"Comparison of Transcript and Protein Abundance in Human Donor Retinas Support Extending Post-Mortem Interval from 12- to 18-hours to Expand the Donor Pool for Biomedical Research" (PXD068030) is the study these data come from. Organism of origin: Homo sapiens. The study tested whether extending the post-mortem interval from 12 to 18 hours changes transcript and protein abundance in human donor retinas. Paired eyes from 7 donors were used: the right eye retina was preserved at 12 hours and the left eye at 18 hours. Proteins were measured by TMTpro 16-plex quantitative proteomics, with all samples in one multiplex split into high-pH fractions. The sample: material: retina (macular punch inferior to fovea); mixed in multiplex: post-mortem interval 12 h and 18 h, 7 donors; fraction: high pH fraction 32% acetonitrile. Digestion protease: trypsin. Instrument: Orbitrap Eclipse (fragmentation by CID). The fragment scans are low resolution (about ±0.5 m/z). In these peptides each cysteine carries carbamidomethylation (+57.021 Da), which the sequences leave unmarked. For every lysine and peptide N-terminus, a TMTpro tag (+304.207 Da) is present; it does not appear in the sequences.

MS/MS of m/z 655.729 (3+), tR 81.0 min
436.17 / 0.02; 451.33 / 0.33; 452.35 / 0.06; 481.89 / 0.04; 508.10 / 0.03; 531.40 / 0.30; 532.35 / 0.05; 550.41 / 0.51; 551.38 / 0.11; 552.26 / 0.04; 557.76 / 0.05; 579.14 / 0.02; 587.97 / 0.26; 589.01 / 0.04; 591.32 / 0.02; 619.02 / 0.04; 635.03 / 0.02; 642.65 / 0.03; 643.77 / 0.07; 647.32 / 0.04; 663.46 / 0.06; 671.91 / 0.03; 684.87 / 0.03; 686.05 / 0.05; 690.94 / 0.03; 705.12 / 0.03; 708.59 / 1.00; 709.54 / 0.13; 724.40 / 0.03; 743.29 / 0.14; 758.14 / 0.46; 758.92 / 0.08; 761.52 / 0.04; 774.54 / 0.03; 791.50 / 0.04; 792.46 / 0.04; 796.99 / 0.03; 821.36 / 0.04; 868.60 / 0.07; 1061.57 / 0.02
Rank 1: MPESVNVLQIVK [0.99]
Modifications: only the fixed ones
Matched intensity: 73%
Backbone bonds with an ion: 7 of 11
From protein: Regulatory-associated protein of mTOR (RPTOR, Q8N122)
Protein positions: 1243-1254
Protein's organism: Homo sapiens
Order taken from the database: P2-N6
Labelled peaks:
y_1+	451.33
y_2+	550.41
y_3+	663.46
y_4+	791.50
b_1+	436.17
b_6++	481.89
b_7+	1061.57
b_7++	531.40
b_8++	587.97
b_10++	708.59
b_11++	758.14
y_4-NH3+	774.54
y_1+ isotope	452.35
y_2+ isotope	551.38